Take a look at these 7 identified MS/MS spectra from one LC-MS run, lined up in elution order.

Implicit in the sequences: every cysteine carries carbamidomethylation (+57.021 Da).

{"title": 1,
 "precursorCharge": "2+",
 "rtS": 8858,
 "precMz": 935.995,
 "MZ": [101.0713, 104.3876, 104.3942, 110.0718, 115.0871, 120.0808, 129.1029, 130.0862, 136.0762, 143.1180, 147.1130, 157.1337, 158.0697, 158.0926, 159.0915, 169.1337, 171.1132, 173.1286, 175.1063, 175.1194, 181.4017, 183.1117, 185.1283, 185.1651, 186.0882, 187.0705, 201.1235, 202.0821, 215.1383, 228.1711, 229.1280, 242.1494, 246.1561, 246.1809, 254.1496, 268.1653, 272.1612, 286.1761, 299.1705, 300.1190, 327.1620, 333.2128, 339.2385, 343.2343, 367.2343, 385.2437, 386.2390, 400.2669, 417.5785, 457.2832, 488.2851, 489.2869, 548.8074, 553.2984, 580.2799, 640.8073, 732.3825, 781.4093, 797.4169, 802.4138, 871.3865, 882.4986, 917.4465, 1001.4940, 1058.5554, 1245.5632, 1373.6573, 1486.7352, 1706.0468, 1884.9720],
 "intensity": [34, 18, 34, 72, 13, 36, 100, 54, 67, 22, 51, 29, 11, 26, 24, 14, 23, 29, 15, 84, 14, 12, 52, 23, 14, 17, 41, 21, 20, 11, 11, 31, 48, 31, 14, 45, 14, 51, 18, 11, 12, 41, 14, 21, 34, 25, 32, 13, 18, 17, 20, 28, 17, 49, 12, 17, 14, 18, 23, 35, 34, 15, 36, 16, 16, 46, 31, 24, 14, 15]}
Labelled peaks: 147.1130 y1 +K | 246.1809 y2 +V | 333.2128 y3 +S | 553.2984 y5 +GY | 781.4093 y7 +ID | 1001.4940 y9 +GY | 1245.5632 y11 +DE | 1373.6573 y12 +K | 1486.7352 y13 +L | 185.1283 b2 +IA | 286.1761 b3 +T | 385.2437 b4 +V | 129.1029 y1-H2O | 130.0862 y1-NH3 | 228.1711 y2-H2O | 268.1653 b3-H2O | 367.2343 b4-H2O | 157.1337 a2 | 254.1496 internal ATV-H2O | 272.1612 internal ATV | 136.0762 imm. Y
Top hit: IATVLKDEGYIDGYSVK, almost certain, 99%
Protein match: Small ribosomal subunit protein uS8 (rpsH, Q7WRA9)

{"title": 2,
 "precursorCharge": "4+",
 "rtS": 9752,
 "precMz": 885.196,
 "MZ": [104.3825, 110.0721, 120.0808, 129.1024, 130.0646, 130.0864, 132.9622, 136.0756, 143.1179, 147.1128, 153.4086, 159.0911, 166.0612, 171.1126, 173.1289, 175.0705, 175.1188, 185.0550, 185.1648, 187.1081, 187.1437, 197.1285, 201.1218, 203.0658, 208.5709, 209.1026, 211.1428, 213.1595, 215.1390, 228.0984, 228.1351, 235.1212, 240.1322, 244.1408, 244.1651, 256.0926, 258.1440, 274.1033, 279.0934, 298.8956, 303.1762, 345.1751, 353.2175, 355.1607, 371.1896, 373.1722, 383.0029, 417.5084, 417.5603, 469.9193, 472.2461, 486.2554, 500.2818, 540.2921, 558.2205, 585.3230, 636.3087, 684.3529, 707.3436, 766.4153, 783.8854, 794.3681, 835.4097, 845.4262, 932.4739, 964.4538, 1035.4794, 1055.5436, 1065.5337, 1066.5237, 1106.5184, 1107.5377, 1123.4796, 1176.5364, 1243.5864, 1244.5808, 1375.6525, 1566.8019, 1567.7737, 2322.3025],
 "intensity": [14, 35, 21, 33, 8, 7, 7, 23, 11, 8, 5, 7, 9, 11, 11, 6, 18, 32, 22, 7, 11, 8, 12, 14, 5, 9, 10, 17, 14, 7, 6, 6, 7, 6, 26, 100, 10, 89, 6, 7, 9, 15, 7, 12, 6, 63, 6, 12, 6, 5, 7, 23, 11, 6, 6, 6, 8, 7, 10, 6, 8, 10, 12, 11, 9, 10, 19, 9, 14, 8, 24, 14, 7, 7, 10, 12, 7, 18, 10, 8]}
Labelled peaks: 175.1188 y1 +R | 303.1762 y3 +AG | 636.3087 y6 +GFE | 707.3436 y7 +A | 835.4097 y8 +Q | 964.4538 y9 +E | 1035.4794 y10 +A | 1106.5184 y11 +A | 1243.5864 y12 +H | 1566.8019 y15 +PLL | 1055.5436 y30+++ | 203.0658 b2 +DS | 274.1033 b3 +A | 373.1722 b4 +V | 486.2554 b5 +L | 585.3230 b6 +V | 345.1751 y7-H2O++ | 185.0550 b2-H2O | 256.0926 b3-H2O | 355.1607 b4-H2O | 175.0705 a2 | 143.1179 internal AV-CO | 171.1126 internal AV | 185.1648 internal VL-CO | 209.1026 internal AH | 211.1428 internal PL | 213.1595 internal VL | 240.1322 internal SAV-H2O | 258.1440 internal SAV | 110.0721 imm. H | 120.0808 imm. F | 1244.5808 y12 M+1
Top hit: DSAVLVCGDTTAHAKPHPLPLLHAAEQAGFEAGR as its M+1 isotope, highly likely, 90%
Protein match: Phosphoglycolate phosphatase (gph_1, A0ABR4R9T0)

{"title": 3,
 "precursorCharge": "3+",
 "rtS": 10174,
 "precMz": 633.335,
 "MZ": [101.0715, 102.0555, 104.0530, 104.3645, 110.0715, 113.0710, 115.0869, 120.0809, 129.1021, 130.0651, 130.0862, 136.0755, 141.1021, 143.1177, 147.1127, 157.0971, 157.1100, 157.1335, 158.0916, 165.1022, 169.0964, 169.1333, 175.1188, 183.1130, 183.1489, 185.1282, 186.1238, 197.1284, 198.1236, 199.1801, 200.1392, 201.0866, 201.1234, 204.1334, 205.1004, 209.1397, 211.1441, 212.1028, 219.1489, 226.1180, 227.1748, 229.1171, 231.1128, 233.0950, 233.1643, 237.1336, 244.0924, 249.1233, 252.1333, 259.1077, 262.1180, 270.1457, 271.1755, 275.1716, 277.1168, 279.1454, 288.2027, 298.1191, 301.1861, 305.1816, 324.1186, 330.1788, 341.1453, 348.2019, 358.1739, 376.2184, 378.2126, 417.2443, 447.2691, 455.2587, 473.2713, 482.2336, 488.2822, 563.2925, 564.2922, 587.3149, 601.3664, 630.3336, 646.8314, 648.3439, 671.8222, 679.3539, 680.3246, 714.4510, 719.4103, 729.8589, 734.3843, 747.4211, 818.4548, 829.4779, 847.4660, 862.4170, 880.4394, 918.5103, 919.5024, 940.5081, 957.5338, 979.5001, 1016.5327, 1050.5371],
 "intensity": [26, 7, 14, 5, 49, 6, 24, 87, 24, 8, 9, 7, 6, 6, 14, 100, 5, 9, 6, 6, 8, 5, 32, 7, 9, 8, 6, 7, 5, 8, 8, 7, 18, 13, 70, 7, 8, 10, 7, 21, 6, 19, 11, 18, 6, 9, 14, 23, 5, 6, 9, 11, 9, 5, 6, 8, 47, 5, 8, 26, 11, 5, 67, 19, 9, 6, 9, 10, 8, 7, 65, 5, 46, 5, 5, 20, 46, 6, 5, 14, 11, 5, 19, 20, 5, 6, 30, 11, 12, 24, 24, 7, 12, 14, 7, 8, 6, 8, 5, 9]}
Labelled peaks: 147.1127 y1 +K | 204.1334 y2 +G | 305.1816 y3 +T | 376.2184 y4 +A | 473.2713 y5 +P | 587.3149 y6 +N | 734.3843 y7 +F | 847.4660 y8 +L | 918.5103 y9 +A | 233.0950 b2 +TM | 679.3539 b6 | 880.4394 b8 +SN | 979.5001 b9 +V | 1050.5371 b10 +A | 129.1021 y1-H2O | 130.0862 y1-NH3 | 186.1238 y2-H2O | 455.2587 y5-H2O | 862.4170 b8-H2O | 205.1004 a2 | 252.1333 internal PAT-H2O | 270.1457 internal PAT | 348.2019 internal PIH | 447.2691 internal PIHV | 648.3439 internal PIHVSN | 104.0530 imm. M | 110.0715 imm. H | 120.0809 imm. F
Top hit: TMPIHVSNVALFNPATGK as its M+1 isotope, highly likely, 90%
Protein match: Large ribosomal subunit protein uL24 (rplX, Q7WRB2)

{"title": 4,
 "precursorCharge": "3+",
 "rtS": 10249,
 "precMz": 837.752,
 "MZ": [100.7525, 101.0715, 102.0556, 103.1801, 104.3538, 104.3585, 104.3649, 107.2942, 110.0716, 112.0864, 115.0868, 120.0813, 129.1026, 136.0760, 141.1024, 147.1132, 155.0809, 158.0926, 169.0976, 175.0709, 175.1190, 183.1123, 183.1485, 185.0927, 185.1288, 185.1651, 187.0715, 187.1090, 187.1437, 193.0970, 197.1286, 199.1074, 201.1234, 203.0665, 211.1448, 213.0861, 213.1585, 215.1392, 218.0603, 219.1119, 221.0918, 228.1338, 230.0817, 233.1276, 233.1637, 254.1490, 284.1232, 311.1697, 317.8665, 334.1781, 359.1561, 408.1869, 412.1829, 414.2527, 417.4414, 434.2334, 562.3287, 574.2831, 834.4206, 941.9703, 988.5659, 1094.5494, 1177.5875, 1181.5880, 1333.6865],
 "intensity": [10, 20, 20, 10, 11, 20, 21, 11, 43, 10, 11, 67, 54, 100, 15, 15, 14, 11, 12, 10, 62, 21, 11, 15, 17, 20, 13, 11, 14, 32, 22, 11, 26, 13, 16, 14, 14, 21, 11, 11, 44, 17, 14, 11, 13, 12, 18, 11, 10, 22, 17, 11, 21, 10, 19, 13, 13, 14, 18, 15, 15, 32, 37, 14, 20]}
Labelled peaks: 175.1190 y1 +R | 434.2334 y4 +TTG | 562.3287 y5 +K | 941.9703 y18++ | 203.0665 b2 +DS | 359.1561 b4 +VG | 1177.5875 b12 | 1333.6865 b14 +GV | 158.0926 y1-NH3 | 284.1232 b3-H2O | 412.1829 b5-H2O | 175.0709 a2 | 228.1338 internal VGA | 101.0715 imm. Q | 102.0556 imm. E | 112.0864 imm. R-NH3 | 136.0760 imm. Y
Top hit: DSVGAVVLGDYTGVSEGDQVKTTGR as its M+1 isotope, highly likely, 90%
Protein match: ATP synthase subunit alpha (atpA, Q7WEM7)

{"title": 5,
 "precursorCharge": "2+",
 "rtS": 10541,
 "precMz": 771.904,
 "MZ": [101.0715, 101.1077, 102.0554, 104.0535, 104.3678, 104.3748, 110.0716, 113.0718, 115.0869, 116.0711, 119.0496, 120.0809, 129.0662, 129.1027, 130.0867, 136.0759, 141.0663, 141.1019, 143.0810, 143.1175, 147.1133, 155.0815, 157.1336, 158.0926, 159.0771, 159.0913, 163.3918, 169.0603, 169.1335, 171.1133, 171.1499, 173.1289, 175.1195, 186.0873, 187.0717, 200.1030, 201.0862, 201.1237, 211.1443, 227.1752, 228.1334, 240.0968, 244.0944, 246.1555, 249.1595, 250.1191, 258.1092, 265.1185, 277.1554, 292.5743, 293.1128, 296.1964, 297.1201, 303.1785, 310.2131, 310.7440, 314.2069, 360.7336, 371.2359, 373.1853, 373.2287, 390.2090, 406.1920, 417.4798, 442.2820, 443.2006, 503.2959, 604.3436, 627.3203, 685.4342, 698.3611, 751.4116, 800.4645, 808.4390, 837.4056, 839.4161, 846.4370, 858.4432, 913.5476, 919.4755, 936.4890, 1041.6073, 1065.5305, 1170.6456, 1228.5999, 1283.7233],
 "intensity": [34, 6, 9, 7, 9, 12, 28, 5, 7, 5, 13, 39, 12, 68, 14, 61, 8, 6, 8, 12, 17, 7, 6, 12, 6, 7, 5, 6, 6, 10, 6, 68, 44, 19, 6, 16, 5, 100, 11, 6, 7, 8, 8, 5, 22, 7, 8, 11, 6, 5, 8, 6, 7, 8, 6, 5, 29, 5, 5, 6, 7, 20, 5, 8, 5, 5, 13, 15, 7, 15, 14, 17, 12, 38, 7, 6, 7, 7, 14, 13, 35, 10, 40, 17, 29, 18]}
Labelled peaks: 175.1195 y1 +R | 246.1555 y2 +A | 303.1785 y3 +G | 390.2090 y4 +S | 503.2959 y5 +I | 604.3436 y6 +T | 751.4116 y7 +F | 808.4390 y8 +G | 936.4890 y9 +Q | 1065.5305 y10 +E | 1228.5999 y11 +Y | 201.1237 b2 +SL | 314.2069 b3 +L | 158.0926 y1-NH3 | 373.1853 y4-NH3 | 919.4755 y9-NH3 | 296.1964 b3-H2O | 173.1289 a2 | 129.0662 internal GA | 186.0873 internal QG | 227.1752 internal LL | 240.0968 internal EQ-H2O | 249.1595 internal LY-CO | 258.1092 internal EQ | 265.1185 internal YE-CO | 277.1554 internal LY | 293.1128 internal YE | 101.0715 imm. Q | 102.0554 imm. E | 120.0809 imm. F | 136.0759 imm. Y
Top hit: SLLYEQGFTISGAR as its M+1 isotope, almost certain, 99%
Protein match: MerR HTH family regulatory protein (L490_1840, A0ABR4RC65)

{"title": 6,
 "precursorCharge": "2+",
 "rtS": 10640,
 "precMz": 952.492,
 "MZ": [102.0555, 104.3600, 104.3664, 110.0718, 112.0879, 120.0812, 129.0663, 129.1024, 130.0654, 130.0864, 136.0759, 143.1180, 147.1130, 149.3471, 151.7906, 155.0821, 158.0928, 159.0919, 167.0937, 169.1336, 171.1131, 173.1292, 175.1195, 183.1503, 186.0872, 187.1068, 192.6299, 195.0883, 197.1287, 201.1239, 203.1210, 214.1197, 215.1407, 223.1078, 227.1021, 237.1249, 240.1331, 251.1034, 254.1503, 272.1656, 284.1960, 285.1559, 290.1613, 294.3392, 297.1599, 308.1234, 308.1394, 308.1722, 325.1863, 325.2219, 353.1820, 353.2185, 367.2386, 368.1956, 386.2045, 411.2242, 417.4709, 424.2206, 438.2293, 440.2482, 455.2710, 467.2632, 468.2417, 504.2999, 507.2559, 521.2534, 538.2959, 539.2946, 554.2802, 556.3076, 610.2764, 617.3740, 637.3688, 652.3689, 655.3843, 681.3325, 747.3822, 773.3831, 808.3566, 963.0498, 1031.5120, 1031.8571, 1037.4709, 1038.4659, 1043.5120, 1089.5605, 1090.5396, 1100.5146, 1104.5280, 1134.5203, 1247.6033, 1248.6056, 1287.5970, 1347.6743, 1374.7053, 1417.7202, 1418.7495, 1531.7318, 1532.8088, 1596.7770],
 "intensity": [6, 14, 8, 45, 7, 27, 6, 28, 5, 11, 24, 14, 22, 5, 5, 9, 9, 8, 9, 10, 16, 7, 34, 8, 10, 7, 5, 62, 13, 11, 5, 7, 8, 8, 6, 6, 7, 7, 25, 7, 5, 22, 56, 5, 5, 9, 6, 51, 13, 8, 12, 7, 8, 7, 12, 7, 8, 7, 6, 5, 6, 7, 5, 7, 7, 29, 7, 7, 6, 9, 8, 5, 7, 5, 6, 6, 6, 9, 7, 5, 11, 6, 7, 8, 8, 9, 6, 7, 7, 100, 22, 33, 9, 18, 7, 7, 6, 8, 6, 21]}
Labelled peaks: 175.1195 y1 +R | 521.2534 y4 +MNT | 808.3566 y7 +ATD | 1037.4709 y10 +GAT | 1134.5203 y11 +P | 1247.6033 y12 +L | 1417.7202 y14 +AV | 1531.7318 y15 +N | 171.1131 b2 +GI | 272.1656 b3 +T | 556.3076 b6 +VNA | 655.3843 b7 +V | 158.0928 y1-NH3 | 254.1503 b3-H2O | 353.2185 b4-H2O | 467.2632 b5-H2O | 468.2417 b5-NH3 | 538.2959 b6-H2O | 637.3688 b7-H2O | 143.1180 a2 | 284.1960 internal AVL | 285.1559 internal VNA | 386.2045 internal TVNA | 112.0879 imm. R-NH3 | 539.2946 b6-H2O M+1 | 1038.4659 y10 M+1 | 1248.6056 y12 M+1
Top hit: GITVNAVLPGATATDMNTR as its M+2 isotope, almost certain, 99%
Protein match: NAD(P)H binding domain of trans-2-enoyl-CoA reductase (L490_2504, A0ABR4REE2)

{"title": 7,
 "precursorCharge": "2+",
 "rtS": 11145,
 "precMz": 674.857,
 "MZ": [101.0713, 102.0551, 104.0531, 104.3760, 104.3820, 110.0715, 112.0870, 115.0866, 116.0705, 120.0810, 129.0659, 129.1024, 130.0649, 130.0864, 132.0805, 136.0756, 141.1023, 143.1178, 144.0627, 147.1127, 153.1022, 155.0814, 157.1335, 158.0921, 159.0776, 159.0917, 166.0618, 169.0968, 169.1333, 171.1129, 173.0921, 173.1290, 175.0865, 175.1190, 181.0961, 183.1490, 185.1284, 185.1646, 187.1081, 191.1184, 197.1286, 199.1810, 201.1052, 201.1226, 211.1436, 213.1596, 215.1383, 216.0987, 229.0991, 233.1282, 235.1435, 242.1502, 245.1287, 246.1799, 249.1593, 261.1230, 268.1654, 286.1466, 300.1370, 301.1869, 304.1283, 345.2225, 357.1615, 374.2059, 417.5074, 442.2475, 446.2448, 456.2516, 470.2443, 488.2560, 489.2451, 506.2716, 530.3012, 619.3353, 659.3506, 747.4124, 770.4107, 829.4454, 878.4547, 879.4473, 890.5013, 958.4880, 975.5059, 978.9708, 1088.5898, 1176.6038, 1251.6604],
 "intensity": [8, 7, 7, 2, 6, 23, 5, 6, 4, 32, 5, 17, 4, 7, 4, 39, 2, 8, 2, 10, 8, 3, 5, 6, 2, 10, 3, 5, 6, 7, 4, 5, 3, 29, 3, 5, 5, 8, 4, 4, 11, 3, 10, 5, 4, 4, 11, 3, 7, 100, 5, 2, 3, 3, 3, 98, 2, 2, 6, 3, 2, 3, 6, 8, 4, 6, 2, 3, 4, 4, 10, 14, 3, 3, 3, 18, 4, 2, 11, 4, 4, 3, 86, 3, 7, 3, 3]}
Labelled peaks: 175.1190 y1 +R | 506.2716 y4 +PAY | 747.4124 y7 +AGL | 878.4547 y8 +M | 975.5059 y9 +P | 488.2560 y9++ | 1088.5898 y10 +L | 1251.6604 y11 +Y | 261.1230 b2 +PY | 374.2059 b3 +L | 158.0921 y1-NH3 | 489.2451 y4-NH3 | 659.3506 y6-NH3 | 958.4880 y9-NH3 | 233.1282 a2 | 101.0713 internal AG-CO | 129.0659 internal AG | 141.1023 internal PA-CO | 143.1178 internal GL-CO | 169.0968 internal PA | 171.1129 internal GL | 183.1490 internal LP-CO | 201.1052 internal PM-CO | 211.1436 internal LP | 229.0991 internal PM | 242.1502 internal AGL | 268.1654 internal GLP | 300.1370 internal PMA | 357.1615 internal PMAG | 470.2443 internal PMAGL | 104.0531 imm. M | 112.0870 imm. R-NH3 | 136.0756 imm. Y
Top hit: PYLPMAGLPAYR, almost certain, 99%
Protein match: Aromatic-amino-acid transaminase TyrB (tyrB, A0ABR4RGW2)

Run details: Organism: Bordetella bronchiseptica. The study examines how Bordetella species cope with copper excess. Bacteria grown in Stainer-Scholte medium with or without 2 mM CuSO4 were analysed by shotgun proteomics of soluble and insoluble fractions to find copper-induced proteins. The sample: material: cells; medium: Stainer-Scholte medium. Proteins were digested with trypsin. Instrument = Q Exactive.